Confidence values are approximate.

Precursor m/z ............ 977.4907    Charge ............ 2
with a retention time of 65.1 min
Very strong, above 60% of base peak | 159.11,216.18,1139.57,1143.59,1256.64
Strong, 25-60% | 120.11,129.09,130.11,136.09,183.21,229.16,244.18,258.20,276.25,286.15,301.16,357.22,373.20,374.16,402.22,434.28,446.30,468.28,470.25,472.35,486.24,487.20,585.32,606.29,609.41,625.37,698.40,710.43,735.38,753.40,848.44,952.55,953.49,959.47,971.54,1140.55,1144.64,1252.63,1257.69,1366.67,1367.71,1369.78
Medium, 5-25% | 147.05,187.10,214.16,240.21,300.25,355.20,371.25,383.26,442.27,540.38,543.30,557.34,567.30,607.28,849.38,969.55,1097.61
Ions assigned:
147.05,y1 +K
276.25,y2 +E
446.30,y4 +GL
609.41,y5 +Y
710.43,y6 +T
971.54,y9 +GGF
1143.59,y11 +GD
1256.64,y12 +I
1369.78,y13 +I
735.38,y14^2+ +V
229.16,b2 +LD
300.25,b3 +A
357.22,b4 +G
486.24,b5 +E
585.32,b6 +V
698.40,b7 +I
1097.61,b12
129.09,y1-H2O
371.25,y3-H2O
468.28,b5-H2O
567.30,b6-H2O
557.34,a6
120.11,F immonium
136.09,Y immonium
1144.64,y11 13C
1257.69,y12 13C
Peptide matches:
  LDAGEVIIGDGGFTYGLEK, 99%
Modifications: none
Monoisotopic mass: 1952.9731 Da
Precursor mass error: -3.2 ppm
Intensity explained: 42%
Backbone bonds with an ion: 14 of 18
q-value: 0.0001
Order not fixed by the main ion series: L1-D2, G9-D10, G16-L17

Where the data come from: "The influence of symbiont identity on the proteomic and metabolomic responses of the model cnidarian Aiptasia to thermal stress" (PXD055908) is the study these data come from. Species sampled: Exaiptasia diaphana. The proteins had been digested by trypsin. These are HCD spectra acquired on Orbitrap Fusion Lumos. Fragments were measured at unit resolution, so match them within 0.5 m/z.